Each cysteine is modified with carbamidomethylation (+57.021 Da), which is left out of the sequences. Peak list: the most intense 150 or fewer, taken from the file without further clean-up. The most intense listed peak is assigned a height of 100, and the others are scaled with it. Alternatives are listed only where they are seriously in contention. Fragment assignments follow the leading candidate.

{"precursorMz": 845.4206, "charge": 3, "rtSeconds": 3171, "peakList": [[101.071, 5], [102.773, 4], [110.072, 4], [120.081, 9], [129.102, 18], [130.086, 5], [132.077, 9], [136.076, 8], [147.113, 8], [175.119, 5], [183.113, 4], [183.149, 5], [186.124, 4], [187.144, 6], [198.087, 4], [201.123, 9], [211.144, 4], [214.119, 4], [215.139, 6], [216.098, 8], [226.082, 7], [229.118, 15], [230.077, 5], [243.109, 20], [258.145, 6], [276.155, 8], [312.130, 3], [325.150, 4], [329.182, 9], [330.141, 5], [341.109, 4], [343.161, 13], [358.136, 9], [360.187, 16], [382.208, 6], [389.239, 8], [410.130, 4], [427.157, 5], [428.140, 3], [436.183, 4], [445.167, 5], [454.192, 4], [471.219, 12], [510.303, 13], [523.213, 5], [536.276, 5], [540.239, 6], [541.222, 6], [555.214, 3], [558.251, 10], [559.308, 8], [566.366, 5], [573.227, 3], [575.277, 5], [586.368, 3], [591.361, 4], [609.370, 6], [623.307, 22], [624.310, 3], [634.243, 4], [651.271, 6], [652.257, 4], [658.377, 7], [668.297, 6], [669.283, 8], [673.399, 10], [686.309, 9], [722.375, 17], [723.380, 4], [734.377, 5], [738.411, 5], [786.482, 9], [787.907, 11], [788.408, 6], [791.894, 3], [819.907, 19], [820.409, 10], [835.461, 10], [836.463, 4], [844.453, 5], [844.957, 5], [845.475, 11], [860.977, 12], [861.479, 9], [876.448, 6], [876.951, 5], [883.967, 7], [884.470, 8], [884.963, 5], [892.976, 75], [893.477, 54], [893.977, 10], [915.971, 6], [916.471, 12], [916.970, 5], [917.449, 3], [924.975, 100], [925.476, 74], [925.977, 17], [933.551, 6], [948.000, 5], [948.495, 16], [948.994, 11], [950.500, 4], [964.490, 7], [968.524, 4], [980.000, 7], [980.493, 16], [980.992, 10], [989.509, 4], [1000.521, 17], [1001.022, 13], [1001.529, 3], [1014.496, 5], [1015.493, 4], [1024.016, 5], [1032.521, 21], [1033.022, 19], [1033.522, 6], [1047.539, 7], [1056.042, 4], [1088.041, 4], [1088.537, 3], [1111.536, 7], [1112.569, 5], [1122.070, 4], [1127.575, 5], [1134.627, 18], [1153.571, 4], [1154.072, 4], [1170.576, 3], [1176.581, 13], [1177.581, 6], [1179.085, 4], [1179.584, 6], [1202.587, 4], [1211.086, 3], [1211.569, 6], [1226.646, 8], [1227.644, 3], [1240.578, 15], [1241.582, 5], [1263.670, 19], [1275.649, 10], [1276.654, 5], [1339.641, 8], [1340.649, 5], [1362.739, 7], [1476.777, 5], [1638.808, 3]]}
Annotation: y16++ 924.975, y16-CH4SO++ 892.976, y16++ 13C 925.476, y16-CH4SO++ 13C 893.477, y5 623.307, y18++ 1032.521, internal NQ 243.109, y14++ 819.907, y18++ 13C 1033.022, y1-H2O 129.102, y6 722.375, y16++ 13C2 925.977, y18-CH4SO++ 1000.521, y17-NH3++ 980.493, b2 229.118, y10 1240.578, b3 343.161, y10-CH4SO 1176.581, y18-CH4SO++ 13C 1001.022, internal PLGNK 510.303, b4 471.219, y16-H2O++ 13C 916.471, y14-CH4SO++ 787.907, y14++ 13C 820.409, y16-CH4SO++ 13C2 893.977, y17-NH3++ 13C 980.992, y11-CH4SO 1275.649, b5 558.251, y7 835.461, b6 686.309, internal DNQ 358.136, a2 201.123, y2 276.155, y11 1339.641, y1 147.113, y5-CH4SO 559.308, b6-NH3 669.283, internal QS 216.098, y3 389.239, y9 1111.536, y9-CH4SO 1047.539, y6-CH4SO 658.377, y17-H2O++ 980.000, y10-CH4SO 13C 1177.581, y16-H2O++ 915.971, y15++ 876.448, b5-NH3 541.222, internal PLGN 382.208, y18++ 13C2 1033.522, y21-CH4SO++ 13C 1179.584, b6-H2O 668.297, b5-H2O 540.239, y14-CH4SO++ 13C 788.408, internal PLGNKV 609.370, y2-H2O 258.145, y15-CH4SO++ 13C 844.957, internal DNQS 445.167, y10 13C 1241.582, y12++ 734.377, internal NQS 330.141, imm(Q) 101.071, internal DN 230.077, y11 13C 1340.649, y16-H2O++ 13C2 916.970, y15++ 13C 876.951, y4 536.276, y15-CH4SO++ 844.453, y18-NH3++ 1024.016, y1-NH3 130.086, internal PL-CO 183.149, y11-CH4SO 13C 1276.654, internal PL 211.144, y6 13C 723.380, y19-NH3++ 1088.041, b4-NH3 454.192, internal QS-H2O 198.087, b3-H2O 325.150, y20++ 13C 1154.072, y7 13C 836.463, y21-CH4SO++ 1179.085, y20++ 1153.571, internal NQS-H2O 312.130, y5 13C 624.310, y21++ 1211.086, y14 1638.808, y19-NH3++ 13C 1088.537, y18-CH4SO++ 13C2 1001.529
Leading candidate: IDNQSQPLGNKVEM(+15.99)EIVSM(+15.99)LEK
Confidence: 0.99
PTMs: oxidation on M14 and oxidation on M19 | Molecular formula: C106H180N28O39S2 | Theoretical neutral mass: 2533.2404 Da | Error: -0.2 ppm | Cleavages seen: 19 of 21 | From protein: Tropomodulin-1 (TMOD1, P28289) | Position in protein: 287-308 | Observed mass: 2533.240 Da

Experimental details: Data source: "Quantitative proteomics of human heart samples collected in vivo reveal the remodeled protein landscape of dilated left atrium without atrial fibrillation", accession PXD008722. organism=Homo sapiens. Experimental condition: material: right atrium biopsy; clinical group: mitral valve regurgitation; fraction: 6. The proteins had been digested by trypsin. Mass spectrometer: Q Exactive. Fragmentation method: HCD.